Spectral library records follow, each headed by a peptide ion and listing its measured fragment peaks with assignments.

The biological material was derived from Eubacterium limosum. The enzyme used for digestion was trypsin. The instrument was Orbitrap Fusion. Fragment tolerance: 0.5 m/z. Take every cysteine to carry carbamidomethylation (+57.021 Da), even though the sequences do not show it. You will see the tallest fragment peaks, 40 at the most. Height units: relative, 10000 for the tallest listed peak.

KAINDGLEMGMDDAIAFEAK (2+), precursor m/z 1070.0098
pico m/z 542.3, int. 5884 (b5)
pico m/z 734.6, int. 3459
pico m/z 749.2, int. 4326 (y7)
pico m/z 810.4, int. 2642
pico m/z 841.5, int. 5205 (b8)
pico m/z 864.2, int. 2988
pico m/z 956.5, int. 3262
pico m/z 972.5, int. 5015 (b9)
pico m/z 991.0, int. 4075
pico m/z 1005.9, int. 2556 (y19(2+))
pico m/z 1017.6, int. 4839
pico m/z 1021.1, int. 5581
pico m/z 1030.3, int. 2693
pico m/z 1035.7, int. 2603
pico m/z 1041.6, int. 2776
pico m/z 1045.7, int. 3420
pico m/z 1047.3, int. 3135
pico m/z 1053.5, int. 3699
pico m/z 1110.5, int. 2944 (y10)
pico m/z 1117.8, int. 2355
pico m/z 1160.6, int. 2356 (b11)
pico m/z 1167.7, int. 4536 (y11)
pico m/z 1168.5, int. 5103
pico m/z 1196.0, int. 3025
pico m/z 1203.5, int. 2340
pico m/z 1235.7, int. 2443
pico m/z 1281.3, int. 5342
pico m/z 1282.2, int. 3203
pico m/z 1289.0, int. 2367
pico m/z 1298.5, int. 8638 (y12)
pico m/z 1299.6, int. 2827 (y12+i)
pico m/z 1426.1, int. 2844
pico m/z 1427.5, int. 2399 (y13)
pico m/z 1475.5, int. 3210
pico m/z 1525.7, int. 2297
pico m/z 1574.5, int. 4131 (b15)
pico m/z 1597.7, int. 8833 (y15)
pico m/z 1598.7, int. 10000 (y15+i)
pico m/z 1647.8, int. 2429
pico m/z 1826.7, int. 2324 (y17)
Match confidence: confident

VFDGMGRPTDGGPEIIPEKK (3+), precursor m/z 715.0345
pico m/z 219.1, int. 438 (a2)
pico m/z 247.1, int. 359 (b2)
pico m/z 275.2, int. 595 (y2)
pico m/z 477.4, int. 890 (y8(2+))
pico m/z 501.3, int. 1606 (y4)
pico m/z 502.3, int. 427 (y4+i)
pico m/z 534.4, int. 1276 (y10(2+))
pico m/z 594.8, int. 412 (y17(3+))
pico m/z 614.3, int. 731 (y5)
pico m/z 633.1, int. 616
pico m/z 663.4, int. 916
pico m/z 679.7, int. 815
pico m/z 680.5, int. 528
pico m/z 682.1, int. 1157 (y19(3+) or y13-H2O(2+))
pico m/z 682.9, int. 347
pico m/z 691.0, int. 827 (y13(2+))
pico m/z 699.6, int. 359
pico m/z 700.7, int. 326
pico m/z 709.0, int. 443
pico m/z 727.5, int. 472 (y6)
pico m/z 756.4, int. 401 (b15-H2O(2+))
pico m/z 763.3, int. 630 (b7)
pico m/z 765.5, int. 1531 (b15(2+))
pico m/z 797.6, int. 2698 (y15(2+))
pico m/z 798.6, int. 618
pico m/z 822.0, int. 1093 (b16(2+))
pico m/z 863.1, int. 711 (y16(2+))
pico m/z 891.6, int. 3252 (y17(2+))
pico m/z 892.5, int. 999
pico m/z 935.2, int. 1033 (b18(2+))
pico m/z 940.2, int. 1208 (y18-H2O(2+))
pico m/z 941.1, int. 498
pico m/z 949.1, int. 10000 (y18(2+))
pico m/z 950.0, int. 3809
pico m/z 1022.7, int. 1296 (y19(2+))
pico m/z 1023.5, int. 492
pico m/z 1067.6, int. 458 (y10)
pico m/z 1076.4, int. 840 (b10)
pico m/z 1077.4, int. 415 (b10+i)
pico m/z 1190.5, int. 626 (b12)
Match confidence: confident

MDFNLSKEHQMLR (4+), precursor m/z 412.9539
pico m/z 200.3, int. 156
pico m/z 247.1, int. 182
pico m/z 265.2, int. 294
pico m/z 274.2, int. 117
pico m/z 368.4, int. 111
pico m/z 397.0, int. 292
pico m/z 401.2, int. 2786 (y3-H2O)
pico m/z 404.4, int. 201
pico m/z 407.1, int. 117
pico m/z 419.2, int. 180
pico m/z 462.7, int. 199
pico m/z 468.5, int. 2773 (y11(3+))
pico m/z 500.9, int. 504
pico m/z 501.7, int. 108
pico m/z 506.7, int. 10000 (y12(3+))
pico m/z 507.4, int. 2458
pico m/z 508.3, int. 106
pico m/z 514.8, int. 284 (y8(2+))
pico m/z 515.5, int. 138
pico m/z 524.8, int. 165
pico m/z 538.0, int. 120
pico m/z 550.4, int. 134
pico m/z 551.8, int. 181
pico m/z 571.5, int. 194
pico m/z 628.5, int. 302 (y10(2+))
Match confidence: confident